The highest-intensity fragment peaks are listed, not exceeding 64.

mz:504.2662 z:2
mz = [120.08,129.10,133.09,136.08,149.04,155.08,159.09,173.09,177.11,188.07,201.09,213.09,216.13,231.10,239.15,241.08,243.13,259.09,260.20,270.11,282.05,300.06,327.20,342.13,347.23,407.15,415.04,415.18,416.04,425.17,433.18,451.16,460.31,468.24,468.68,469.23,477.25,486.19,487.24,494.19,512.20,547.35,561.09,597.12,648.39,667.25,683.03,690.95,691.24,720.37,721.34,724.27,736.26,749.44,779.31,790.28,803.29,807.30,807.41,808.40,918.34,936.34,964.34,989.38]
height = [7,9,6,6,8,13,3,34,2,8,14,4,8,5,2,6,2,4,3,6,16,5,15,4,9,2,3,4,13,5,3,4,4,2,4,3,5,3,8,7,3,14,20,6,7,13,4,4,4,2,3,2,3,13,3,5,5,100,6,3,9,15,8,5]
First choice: EETTSISKI
ID confidence: 90%
Competing matches: -
PTMs: none
Theoretical neutral mass: 1006.5183 Da
Backbone bonds with an ion: 6 of 8
Taxon: Homo sapiens
Neutral mass: 1006.518 Da
Peak identities: 231.10 a2; 241.08 b2-H2O; 259.09 b2; 260.20 y2; 342.13 b3-H2O; 347.23 y3; 460.31 y4; 547.35 y5; 648.39 y6; 749.44 y7

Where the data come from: Taxon: Homo sapiens. Recorded for this sample: material: primary tumor tissue (sigmoid colon); clinical group: colon adenocarcinoma; extract: HLA class I peptides (W6/32 immunoprecipitation). Digestion: none; peptides measured without protease treatment. For these measurements the instrument was Orbitrap Ascend.